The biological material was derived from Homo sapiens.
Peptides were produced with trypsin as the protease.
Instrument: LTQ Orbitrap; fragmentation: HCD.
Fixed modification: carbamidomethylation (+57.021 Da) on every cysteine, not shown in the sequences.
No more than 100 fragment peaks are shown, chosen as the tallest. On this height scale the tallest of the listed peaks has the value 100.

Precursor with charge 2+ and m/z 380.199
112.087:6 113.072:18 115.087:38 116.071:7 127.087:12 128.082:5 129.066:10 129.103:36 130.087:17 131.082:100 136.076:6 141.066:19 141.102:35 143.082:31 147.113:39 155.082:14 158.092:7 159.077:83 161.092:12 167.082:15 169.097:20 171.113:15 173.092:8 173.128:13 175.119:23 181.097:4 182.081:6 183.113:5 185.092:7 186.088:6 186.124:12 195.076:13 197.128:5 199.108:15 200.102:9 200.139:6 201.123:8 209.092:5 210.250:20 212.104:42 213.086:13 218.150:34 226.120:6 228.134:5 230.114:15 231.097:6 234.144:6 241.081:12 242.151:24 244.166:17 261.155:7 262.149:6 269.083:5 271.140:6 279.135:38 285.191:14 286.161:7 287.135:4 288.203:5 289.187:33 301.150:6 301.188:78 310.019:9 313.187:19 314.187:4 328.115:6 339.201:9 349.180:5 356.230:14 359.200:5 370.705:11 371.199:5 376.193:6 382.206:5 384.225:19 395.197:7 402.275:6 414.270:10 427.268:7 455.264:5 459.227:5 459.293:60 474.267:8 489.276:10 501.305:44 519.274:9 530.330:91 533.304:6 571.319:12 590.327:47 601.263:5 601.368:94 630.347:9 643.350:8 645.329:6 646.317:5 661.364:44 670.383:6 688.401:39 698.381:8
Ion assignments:
y1: 147.113
y2: 244.166
y3: 301.188
y4: 414.270
y5: 501.305
y6: 630.347
y1-H2O: 129.103
y1-NH3: 130.087
y5-H2O(2+): 242.151
b2-H2O: 241.081
b3-H2O: 328.115
a2: 231.097
Proposed peptide: EESLGPK
Reliability: 99%
PTMs: none
Chemical formula: C32H54N8O13
Calculated mass: 758.3810 Da
Share of listed intensity explained: 17%
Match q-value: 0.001
From protein: Exosome complex component RRP42 (EXOSC7, Q15024)
Protein positions: 277-283
Species: Homo sapiens
Measured neutral mass: 758.383 Da
Residues whose order the peaks leave open: none
Probably co-isolated: ASAAGLAAK (2+), giving b2 159.077, y2 218.150, b3 230.114, y3 289.187, b4 301.150, y4 402.275, y5 459.293, y6 530.330, y7 601.368, y8 688.401